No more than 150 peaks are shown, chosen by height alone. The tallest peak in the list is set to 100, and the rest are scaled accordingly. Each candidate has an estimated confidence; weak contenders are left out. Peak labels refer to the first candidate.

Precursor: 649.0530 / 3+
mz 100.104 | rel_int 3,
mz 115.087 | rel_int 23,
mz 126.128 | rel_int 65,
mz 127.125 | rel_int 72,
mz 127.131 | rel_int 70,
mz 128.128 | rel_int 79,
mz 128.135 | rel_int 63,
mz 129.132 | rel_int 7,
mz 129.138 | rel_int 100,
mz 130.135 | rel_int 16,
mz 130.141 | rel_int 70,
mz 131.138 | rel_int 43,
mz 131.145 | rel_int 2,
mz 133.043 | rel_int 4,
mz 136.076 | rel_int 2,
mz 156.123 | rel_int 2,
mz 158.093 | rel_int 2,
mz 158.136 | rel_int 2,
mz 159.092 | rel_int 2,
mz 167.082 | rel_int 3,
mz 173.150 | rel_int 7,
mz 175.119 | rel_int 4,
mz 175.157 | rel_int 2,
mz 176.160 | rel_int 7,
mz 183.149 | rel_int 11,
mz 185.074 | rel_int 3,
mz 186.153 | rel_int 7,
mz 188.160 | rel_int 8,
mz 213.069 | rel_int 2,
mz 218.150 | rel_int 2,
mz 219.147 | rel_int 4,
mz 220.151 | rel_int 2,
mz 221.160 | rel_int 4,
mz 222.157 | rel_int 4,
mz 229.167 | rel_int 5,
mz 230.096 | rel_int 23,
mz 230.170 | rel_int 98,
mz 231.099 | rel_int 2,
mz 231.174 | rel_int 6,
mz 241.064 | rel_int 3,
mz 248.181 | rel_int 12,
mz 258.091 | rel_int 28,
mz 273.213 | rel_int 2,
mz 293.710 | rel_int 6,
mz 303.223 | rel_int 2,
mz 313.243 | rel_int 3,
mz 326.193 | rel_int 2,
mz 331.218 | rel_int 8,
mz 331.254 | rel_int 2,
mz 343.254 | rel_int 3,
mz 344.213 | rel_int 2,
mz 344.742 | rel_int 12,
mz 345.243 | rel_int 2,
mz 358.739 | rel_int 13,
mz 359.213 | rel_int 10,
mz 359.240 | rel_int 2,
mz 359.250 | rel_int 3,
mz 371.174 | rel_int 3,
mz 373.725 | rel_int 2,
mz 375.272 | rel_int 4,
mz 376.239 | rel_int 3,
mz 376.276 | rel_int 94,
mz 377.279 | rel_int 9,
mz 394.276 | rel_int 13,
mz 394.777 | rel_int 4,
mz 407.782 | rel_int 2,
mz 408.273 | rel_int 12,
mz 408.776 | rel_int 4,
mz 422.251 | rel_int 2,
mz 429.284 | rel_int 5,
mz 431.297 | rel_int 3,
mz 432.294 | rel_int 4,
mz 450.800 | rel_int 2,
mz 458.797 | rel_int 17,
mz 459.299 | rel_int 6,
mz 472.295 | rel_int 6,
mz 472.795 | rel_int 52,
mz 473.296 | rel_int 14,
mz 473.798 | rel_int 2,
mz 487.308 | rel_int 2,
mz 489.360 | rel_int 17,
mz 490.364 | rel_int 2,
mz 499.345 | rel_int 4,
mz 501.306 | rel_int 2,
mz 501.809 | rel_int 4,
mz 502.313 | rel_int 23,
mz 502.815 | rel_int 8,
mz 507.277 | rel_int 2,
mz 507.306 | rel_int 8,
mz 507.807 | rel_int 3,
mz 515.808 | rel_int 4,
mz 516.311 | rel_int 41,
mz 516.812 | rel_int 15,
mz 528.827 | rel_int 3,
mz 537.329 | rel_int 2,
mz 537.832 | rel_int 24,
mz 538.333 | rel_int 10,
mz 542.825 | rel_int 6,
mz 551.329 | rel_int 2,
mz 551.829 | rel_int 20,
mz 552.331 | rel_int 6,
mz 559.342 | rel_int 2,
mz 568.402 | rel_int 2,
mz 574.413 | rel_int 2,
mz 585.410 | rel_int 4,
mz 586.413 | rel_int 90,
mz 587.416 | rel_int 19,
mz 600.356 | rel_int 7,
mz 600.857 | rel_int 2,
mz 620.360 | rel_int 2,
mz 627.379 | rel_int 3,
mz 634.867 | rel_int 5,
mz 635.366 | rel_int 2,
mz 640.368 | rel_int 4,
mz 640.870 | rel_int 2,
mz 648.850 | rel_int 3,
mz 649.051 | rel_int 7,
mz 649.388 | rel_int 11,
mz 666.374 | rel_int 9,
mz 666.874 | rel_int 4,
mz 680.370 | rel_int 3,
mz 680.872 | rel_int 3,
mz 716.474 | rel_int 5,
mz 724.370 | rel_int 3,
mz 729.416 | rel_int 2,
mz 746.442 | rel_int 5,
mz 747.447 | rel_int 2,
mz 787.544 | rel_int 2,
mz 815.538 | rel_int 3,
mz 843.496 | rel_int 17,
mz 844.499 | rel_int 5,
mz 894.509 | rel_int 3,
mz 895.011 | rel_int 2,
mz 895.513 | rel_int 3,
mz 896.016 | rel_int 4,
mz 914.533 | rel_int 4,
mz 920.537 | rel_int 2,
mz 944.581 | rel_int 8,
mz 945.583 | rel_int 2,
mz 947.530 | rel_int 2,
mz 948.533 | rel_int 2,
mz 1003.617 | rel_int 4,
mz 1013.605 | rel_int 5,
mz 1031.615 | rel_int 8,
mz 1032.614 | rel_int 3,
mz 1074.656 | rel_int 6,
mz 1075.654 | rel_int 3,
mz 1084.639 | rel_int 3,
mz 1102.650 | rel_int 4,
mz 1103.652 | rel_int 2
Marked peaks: reporter ion = 126.128, reporter ion = 127.125, reporter ion = 127.131, reporter ion = 128.128, reporter ion = 128.135, reporter ion = 129.132, reporter ion = 129.138, reporter ion = 130.135, reporter ion = 130.141, reporter ion = 131.138, reporter ion = 131.145, C(cam) immonium = 133.043, internal-PC[Carbamidomethyl]-CO = 230.096, cleaved tag = 230.170, internal-PC[Carbamidomethyl]-CO iso1 = 231.099, cleaved tag iso1 = 231.174, internal-PC[Carbamidomethyl] = 258.091, y(3)++ = 293.710, a(1) = 331.218, b(2)++ = 358.739, b(1) = 359.213, b(2)++ iso1 = 359.240, y(1)-NH3 = 359.250, internal-C[Carbamidomethyl]PI = 371.174, y(4)++ = 373.725, y(1) = 376.276, y(1) iso1 = 377.279, b(3)++ = 408.273, b(3)++ iso1 = 408.776, y(5)++ = 422.251, b(4)++ = 472.795, b(4)++ iso1 = 473.296, b(4)++ iso2 = 473.798, y(2) = 489.360, y(2) iso1 = 490.364, b(5)-H2O++ = 507.306, b(5)-H2O++ iso1 = 507.807, b(5)++ = 516.311, b(5)++ iso1 = 516.812, b(6)-H2O++ = 542.825, b(6)++ = 551.829, b(6)++ iso1 = 552.331, y(3)-H2O = 568.402, y(3) = 586.413, y(3) iso1 = 587.416, b(7)++ = 600.356, b(7)++ iso1 = 600.857, p+++ = 649.051, p+++ iso1 = 649.388, b(8)++ = 680.370, b(8)++ iso1 = 680.872, b(2) = 716.474, y(4)-NH3 = 729.416, y(4) = 746.442, y(4) iso1 = 747.447, a(3) = 787.544, b(3) = 815.538, y(5) = 843.496, y(5) iso1 = 844.499, y(6) = 914.533, b(4) = 944.581, b(4) iso1 = 945.583, a(5) = 1003.617, b(5)-H2O = 1013.605, b(5) = 1031.615, b(5) iso1 = 1032.614, a(6) = 1074.656, a(6) iso1 = 1075.654, b(6)-H2O = 1084.639, b(6) = 1102.650, b(6) iso1 = 1103.652
Likeliest peptide: [TMT6plex]-EK[TMT6plex]VESAPC[Carbamidomethyl]PIK[TMT6plex] (confident)
Modified residues: a TMT 6/10/11-plex tag on the N-terminus, a TMT 6/10/11-plex tag on K2, carbamidomethylation on C8 and a TMT 6/10/11-plex tag on K11
Calculated monoisotopic mass: 1944.1323 Da
Explained intensity: 78%
Observed mass: 1944.137 Da

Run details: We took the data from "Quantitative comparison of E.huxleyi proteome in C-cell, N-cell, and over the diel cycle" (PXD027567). Sample organism: Emiliania huxleyi. Cells sonicated in SDS buffer, FASP/on-filter tryptic digest, TMT labelling, C18 desalting; nanoLC (EASY-nLC 1000, C18, 4 h gradient) on Q Exactive HF. The proteins underwent trypsin digestion. Mass spectrometer: Q Exactive HF. Fragmentation method: HCD.